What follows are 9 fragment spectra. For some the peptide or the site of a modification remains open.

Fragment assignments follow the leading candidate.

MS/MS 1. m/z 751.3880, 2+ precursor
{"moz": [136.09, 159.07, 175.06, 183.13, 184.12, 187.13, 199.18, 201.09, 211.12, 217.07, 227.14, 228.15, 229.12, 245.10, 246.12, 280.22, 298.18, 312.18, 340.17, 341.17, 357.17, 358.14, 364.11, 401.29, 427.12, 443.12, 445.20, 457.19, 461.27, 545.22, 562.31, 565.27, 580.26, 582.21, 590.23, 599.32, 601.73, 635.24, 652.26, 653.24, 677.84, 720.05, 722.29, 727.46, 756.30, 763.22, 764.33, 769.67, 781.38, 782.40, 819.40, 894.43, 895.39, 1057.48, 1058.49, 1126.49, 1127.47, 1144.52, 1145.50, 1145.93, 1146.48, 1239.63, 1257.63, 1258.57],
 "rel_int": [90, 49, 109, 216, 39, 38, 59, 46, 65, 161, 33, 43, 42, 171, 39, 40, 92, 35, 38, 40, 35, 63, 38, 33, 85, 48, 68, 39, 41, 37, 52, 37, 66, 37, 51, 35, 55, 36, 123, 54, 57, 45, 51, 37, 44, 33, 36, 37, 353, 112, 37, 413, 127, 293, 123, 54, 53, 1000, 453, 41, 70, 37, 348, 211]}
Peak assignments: 175.06: y1 +R; 565.27: y4 +YNL; 652.26: y5 +S; 781.38: y6 +E; 894.43: y7 +L; 1057.48: y8 +Y; 1144.52: y9 +S; 1257.63: y10 +I; 677.84: y11(2+) +P; 245.10: b2 +FP; 358.14: b3 +I; 445.20: b4 +S; 635.24: y5-NH3; 764.33: y6-NH3; 1126.49: y9-H2O; 1239.63: y10-H2O; 227.14: b2-H2O; 340.17: b3-H2O; 341.17: b3-NH3; 427.12: b4-H2O; 590.23: b5-H2O; 217.07: a2; 580.26: a5; 136.09: immonium Y; 653.24: y5 13C; 782.40: y6 13C; 895.39: y7 13C; 1058.49: y8 13C; 1145.50: y9 13C; 1258.57: y10 13C
Candidate sequences:
1) FPISYLESYNLR (confident, 99%)
Theoretical neutral mass: 1500.7613 Da; Share of listed intensity explained: 74%; Species: Trichodesmium erythraeum; Observed mass: 1500.761 Da

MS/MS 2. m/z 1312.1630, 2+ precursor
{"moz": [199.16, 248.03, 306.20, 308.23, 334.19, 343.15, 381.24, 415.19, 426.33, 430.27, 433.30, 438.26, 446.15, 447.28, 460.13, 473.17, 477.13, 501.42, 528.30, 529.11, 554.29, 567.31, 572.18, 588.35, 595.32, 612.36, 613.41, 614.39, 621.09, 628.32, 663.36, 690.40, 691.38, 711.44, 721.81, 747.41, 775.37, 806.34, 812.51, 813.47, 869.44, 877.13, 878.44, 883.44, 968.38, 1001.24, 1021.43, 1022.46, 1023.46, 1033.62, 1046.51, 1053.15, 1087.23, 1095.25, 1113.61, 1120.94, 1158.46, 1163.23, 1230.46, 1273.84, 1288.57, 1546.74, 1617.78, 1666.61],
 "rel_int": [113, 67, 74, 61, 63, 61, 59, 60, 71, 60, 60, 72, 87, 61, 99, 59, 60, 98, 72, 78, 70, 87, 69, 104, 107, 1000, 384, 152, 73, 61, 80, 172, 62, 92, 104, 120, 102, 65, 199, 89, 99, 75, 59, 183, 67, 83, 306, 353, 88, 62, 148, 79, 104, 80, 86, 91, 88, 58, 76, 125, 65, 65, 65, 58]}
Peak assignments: 612.36: y5; 711.44: y6 +V; 812.51: y7 +T; 883.44: y8 +A; 1046.51: y9 +Y; 1288.57: y11 +NQ; 1546.74: y13 +EE; 1617.78: y14 +A; 199.16: b2 +VV; 433.30: b4 +FS; 595.32: y5-NH3; 1087.23: y19-H2O(2+); 415.19: b4-H2O; 613.41: y5 13C; 813.47: y7 13C
Candidate sequences:
1) VVFSC(+57.02)VSINAEENQYATVPQIVR (fairly confident, 90%)
Theoretical neutral mass: 2622.3112 Da; Share of listed intensity explained: 38%; Species: Trichodesmium erythraeum; Observed mass: 2622.311 Da

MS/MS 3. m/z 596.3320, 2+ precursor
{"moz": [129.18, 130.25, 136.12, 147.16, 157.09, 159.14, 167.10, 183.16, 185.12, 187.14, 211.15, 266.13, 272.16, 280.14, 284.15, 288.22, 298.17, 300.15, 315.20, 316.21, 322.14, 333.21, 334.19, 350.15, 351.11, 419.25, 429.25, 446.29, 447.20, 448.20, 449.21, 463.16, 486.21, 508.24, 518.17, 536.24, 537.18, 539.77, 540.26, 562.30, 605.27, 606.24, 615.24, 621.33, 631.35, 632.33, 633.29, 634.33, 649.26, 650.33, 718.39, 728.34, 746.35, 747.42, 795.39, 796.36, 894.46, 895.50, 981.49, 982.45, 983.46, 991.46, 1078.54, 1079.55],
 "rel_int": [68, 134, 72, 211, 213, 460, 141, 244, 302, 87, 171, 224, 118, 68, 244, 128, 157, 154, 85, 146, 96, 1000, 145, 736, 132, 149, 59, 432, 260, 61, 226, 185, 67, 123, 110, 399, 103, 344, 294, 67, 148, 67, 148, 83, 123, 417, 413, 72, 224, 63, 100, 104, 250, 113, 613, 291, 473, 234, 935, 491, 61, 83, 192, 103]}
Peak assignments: 147.16: y1 +K; 333.21: y2 +W; 446.29: y3 +I; 632.33: y4 +W; 795.39: y5 +Y; 894.46: y6 +V; 981.49: y7 +S; 1078.54: y8 +P; 539.77: y8(2+); 211.15: b2 +LP; 298.17: b3 +S; 746.35: b6 +VYW; 129.18: y1-H2O; 315.20: y2-H2O; 429.25: y3-NH3; 280.14: b3-H2O; 728.34: b6-H2O; 183.16: a2; 718.39: a6; 136.12: immonium Y; 159.14: immonium W; 747.42: b6 13C; 796.36: y5 13C; 895.50: y6 13C; 982.45: y7 13C; 1079.55: y8 13C
Candidate sequences:
1) LPSVYWIWK (confident, 99%)
Theoretical neutral mass: 1190.6488 Da; Share of listed intensity explained: 54%; Species: Trichodesmium erythraeum; Observed mass: 1190.649 Da

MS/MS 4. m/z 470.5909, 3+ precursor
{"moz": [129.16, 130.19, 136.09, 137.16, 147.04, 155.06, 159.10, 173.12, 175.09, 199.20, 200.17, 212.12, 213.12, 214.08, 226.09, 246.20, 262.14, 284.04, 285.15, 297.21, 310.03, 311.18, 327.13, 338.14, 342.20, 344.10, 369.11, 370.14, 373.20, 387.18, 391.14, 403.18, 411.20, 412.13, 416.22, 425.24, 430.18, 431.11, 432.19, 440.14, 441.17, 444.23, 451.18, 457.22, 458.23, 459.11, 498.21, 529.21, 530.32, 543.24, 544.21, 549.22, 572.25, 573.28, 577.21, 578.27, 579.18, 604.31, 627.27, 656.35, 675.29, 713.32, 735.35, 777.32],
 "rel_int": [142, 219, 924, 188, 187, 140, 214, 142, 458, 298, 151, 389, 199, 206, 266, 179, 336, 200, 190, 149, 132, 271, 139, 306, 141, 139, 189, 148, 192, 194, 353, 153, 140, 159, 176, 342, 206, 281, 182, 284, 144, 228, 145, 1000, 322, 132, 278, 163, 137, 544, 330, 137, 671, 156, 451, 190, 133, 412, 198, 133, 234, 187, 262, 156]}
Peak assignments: 147.04: y1 +K; 246.20: y2 +V; 457.22: y4 +PN; 604.31: y5 +F; 675.29: y6 +A; 338.14: y6(2+); 529.21: y9(2+) +AFY; 226.09: b2 +KP; 297.21: b3 +A; 425.24: b5 +GA; 572.25: b6 +F; 735.35: b7 +Y; 342.20: y3-H2O; 136.09: immonium Y; 458.23: y4 13C; 573.28: b6 13C
Candidate sequences:
1) KPAGAFYAFPNVK (confident, 99%)
Theoretical neutral mass: 1408.7503 Da; Share of listed intensity explained: 36%; Species: Trichodesmium erythraeum; Observed mass: 1408.751 Da

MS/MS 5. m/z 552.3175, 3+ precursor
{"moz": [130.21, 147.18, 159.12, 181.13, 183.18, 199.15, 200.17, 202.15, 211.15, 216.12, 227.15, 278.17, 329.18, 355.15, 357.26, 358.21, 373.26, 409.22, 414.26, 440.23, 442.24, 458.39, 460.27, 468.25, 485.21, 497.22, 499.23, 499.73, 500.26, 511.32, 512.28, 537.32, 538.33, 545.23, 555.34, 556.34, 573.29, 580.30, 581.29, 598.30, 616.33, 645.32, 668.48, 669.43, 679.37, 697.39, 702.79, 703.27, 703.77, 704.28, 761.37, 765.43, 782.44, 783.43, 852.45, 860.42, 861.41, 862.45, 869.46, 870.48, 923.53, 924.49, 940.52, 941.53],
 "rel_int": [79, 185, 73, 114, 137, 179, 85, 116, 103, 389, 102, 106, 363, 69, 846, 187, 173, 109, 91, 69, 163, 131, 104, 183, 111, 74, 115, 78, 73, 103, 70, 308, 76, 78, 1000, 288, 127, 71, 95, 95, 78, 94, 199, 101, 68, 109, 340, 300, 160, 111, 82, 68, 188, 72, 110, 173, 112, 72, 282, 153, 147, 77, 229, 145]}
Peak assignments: 147.18: y1 +K; 357.26: y3 +PI; 458.39: y4 +T; 555.34: y5 +P; 278.17: y5(2+); 668.48: y6 +L; 782.44: y7 +N; 869.46: y8 +S; 940.52: y9 +A; 216.12: b2 +SQ; 329.18: b3 +L; 442.24: b4 +L; 616.33: b6 +SS; 440.23: y4-H2O; 537.32: y5-H2O; 765.43: y7-NH3; 852.45: y8-NH3; 923.53: y9-NH3; 697.39: b7-H2O; 485.21: b10-H2O(2+); 414.26: a4; 511.32: b5-H2O or y10-H2O(2+); 598.30: b6-H2O or y12-H2O(2+); 358.21: y3 13C; 556.34: y5 13C; 669.43: y6 13C; 783.43: y7 13C; 870.48: y8 13C; 924.49: y9-NH3 13C; 941.53: y9 13C
Candidate sequences:
1) SQLLSSVASNLPTPIK (confident, 99%)
Theoretical neutral mass: 1653.9301 Da; Share of listed intensity explained: 62%; Species: Trichodesmium erythraeum; Observed mass: 1653.931 Da

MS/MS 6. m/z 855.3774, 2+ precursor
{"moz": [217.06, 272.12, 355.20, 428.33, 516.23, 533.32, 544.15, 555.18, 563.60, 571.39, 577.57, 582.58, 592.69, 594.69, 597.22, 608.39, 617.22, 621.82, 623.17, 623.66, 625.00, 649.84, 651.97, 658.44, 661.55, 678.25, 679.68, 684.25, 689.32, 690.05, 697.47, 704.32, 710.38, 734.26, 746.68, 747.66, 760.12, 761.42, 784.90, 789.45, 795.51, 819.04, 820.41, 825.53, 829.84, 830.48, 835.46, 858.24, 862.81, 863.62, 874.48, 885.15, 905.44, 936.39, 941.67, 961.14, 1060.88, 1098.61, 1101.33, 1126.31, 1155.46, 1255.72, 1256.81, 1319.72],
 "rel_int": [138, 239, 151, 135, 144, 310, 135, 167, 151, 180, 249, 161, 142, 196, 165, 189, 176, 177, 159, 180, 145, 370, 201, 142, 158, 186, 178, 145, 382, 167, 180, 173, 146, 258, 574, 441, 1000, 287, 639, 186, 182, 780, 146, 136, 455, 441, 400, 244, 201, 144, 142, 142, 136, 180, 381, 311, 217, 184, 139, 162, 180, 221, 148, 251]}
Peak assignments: 272.12: y2 +PR; 533.32: y4 +NM(+15.99); 761.42: y6 +VE; 874.48: y7 +L; 1319.72: y11; 516.23: y4-NH3; 689.32: b6-H2O
Candidate sequences:
1) M(+15.99)NETTNELVENM(+15.99)PR (fairly confident, 90%)
Theoretical neutral mass: 1708.7396 Da; Share of listed intensity explained: 11%; Species: Trichodesmium erythraeum; Observed mass: 1708.740 Da

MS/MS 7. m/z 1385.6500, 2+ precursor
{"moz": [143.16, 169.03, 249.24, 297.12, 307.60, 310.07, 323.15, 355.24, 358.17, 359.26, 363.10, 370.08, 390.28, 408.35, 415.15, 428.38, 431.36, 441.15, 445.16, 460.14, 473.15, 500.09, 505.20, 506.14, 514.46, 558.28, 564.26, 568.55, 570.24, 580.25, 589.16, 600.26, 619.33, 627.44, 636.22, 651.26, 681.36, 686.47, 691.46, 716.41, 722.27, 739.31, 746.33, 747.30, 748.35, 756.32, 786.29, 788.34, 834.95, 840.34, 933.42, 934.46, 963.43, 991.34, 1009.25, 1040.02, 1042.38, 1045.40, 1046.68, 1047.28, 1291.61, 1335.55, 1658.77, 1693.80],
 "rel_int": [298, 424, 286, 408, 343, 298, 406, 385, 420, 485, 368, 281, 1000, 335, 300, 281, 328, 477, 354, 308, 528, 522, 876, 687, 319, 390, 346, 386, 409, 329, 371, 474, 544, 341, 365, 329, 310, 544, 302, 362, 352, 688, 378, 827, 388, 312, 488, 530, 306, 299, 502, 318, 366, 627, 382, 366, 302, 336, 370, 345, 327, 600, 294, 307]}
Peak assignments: 390.28: y4; 505.20: y5 +D; 747.30: y7 +EL; 1046.68: y10 +GLE; 169.03: b2-H2O; 297.12: b3-H2O; 445.16: b4-NH3; 933.42: b8-H2O; 748.35: y7 13C; 934.46: b8-H2O 13C
Candidate sequences:
1) VSQFM(+15.99)QTLQDEIC(+57.02)QGLEELDGVSK (tentative, 60%)
Observed mass: 2769.285 Da

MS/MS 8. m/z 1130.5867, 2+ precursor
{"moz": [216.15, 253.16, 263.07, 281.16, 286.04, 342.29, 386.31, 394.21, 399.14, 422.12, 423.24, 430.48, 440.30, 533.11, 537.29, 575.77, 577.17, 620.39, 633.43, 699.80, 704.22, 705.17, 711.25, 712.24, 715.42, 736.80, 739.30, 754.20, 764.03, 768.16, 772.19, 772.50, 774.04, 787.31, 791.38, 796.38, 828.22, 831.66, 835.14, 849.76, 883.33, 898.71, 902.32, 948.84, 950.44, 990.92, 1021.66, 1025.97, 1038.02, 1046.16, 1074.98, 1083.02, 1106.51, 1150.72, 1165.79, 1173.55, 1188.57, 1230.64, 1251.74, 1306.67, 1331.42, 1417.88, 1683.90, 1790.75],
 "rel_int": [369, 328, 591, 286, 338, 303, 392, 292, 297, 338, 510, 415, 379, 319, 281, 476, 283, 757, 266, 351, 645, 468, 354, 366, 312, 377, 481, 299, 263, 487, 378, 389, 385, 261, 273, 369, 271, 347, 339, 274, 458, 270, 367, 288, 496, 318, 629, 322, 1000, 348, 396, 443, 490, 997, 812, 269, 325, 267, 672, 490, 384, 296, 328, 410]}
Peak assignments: 739.30: y7; 950.44: y9 +NP; 1683.90: y16; 263.07: b2 +M(+15.99)D; 577.17: b5 +SQV; 787.31: b7 +PL
Candidate sequences:
1) M(+15.99)DSQVPLVVPEVNPEAAALHK (fairly confident, 90%)
Theoretical neutral mass: 2259.1569 Da; Share of listed intensity explained: 9%; Species: Trichodesmium erythraeum; Observed mass: 2259.159 Da

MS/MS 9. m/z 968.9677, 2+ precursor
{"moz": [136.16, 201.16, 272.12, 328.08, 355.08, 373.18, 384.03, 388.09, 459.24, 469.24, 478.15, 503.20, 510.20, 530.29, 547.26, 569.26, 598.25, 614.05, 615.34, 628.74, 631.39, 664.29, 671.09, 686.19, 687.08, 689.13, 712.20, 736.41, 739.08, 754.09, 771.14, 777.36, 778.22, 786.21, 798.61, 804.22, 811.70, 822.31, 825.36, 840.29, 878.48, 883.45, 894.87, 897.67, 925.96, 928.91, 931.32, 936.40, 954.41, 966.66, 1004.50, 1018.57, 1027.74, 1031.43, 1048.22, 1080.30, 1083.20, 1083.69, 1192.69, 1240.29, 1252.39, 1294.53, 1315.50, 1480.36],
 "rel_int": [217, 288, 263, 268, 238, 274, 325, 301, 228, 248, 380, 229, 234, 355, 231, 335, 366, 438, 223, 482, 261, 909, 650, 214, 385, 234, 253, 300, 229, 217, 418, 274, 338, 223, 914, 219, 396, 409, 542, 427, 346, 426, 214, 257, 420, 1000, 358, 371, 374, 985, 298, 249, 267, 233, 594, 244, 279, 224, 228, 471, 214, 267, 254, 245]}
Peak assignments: 478.15: y4; 664.29: y6 +GE; 777.36: y7 +I; 878.48: y8 +T; 1294.53: y13; 530.29: b6; 1018.57: y10-H2O; 739.08: y15-H2O(2+); 712.20: b8-H2O; 883.45: b10-H2O; 615.34: a7
Candidate sequences:
1) AGISNSISGNSATIGEAMEK (fairly confident, 90%)
Theoretical neutral mass: 1935.9208 Da; Share of listed intensity explained: 17%; Species: Trichodesmium erythraeum; Observed mass: 1935.921 Da

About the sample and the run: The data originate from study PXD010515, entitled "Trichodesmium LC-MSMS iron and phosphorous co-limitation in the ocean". The sample material stems from Trichodesmium erythraeum IMS101. Recorded for this sample: strain: IMS101. The peptides come from proteins digested with trypsin. Acquisition instrument: Orbitrap Fusion. The fragment scans are low resolution (about ±0.5 m/z).